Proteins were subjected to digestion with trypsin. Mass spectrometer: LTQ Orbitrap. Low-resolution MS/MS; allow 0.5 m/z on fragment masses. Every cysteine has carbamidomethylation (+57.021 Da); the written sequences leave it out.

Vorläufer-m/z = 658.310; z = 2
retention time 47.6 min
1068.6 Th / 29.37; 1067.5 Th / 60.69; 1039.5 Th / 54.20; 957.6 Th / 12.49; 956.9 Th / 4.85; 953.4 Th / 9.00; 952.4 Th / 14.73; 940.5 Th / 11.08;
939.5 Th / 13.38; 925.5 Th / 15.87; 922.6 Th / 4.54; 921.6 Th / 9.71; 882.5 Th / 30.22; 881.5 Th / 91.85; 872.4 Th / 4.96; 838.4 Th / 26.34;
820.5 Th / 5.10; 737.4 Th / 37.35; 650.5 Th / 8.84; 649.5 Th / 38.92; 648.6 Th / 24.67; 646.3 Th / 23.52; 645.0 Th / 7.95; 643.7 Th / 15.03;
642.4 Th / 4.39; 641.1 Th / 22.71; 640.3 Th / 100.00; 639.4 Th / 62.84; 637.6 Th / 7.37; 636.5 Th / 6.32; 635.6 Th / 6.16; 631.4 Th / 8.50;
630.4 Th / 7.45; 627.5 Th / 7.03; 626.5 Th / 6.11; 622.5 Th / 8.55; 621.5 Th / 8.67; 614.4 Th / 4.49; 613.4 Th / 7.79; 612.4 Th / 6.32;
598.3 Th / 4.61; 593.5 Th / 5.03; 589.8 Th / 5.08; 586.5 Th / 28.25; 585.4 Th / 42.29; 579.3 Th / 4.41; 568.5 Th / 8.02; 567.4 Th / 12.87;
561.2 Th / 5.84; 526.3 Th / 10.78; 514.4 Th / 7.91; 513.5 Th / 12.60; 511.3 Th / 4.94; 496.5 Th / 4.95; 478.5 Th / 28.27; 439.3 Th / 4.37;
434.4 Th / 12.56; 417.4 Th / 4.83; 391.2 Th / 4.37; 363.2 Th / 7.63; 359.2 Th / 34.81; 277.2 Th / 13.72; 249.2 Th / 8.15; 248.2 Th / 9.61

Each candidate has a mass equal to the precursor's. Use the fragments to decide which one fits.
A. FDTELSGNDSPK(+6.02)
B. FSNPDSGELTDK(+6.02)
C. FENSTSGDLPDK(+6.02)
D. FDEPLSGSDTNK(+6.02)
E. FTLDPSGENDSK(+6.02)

FENSTSGDLPDK(+6.02), candidate C. b and y ions matched to peaks: 1 for A, 2 for B, 10 for C, 1 for D and 3 for E.

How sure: very strong, 99%
Assigned peaks:
277.2  b2
363.2  a3
391.2  b3
478.5  y4
561.2  b5-H2O
579.3  b5
593.5  y5
649.5  parent-H2O++
737.4  y7
838.4  y8 or b8
925.5  y9
1039.5  y10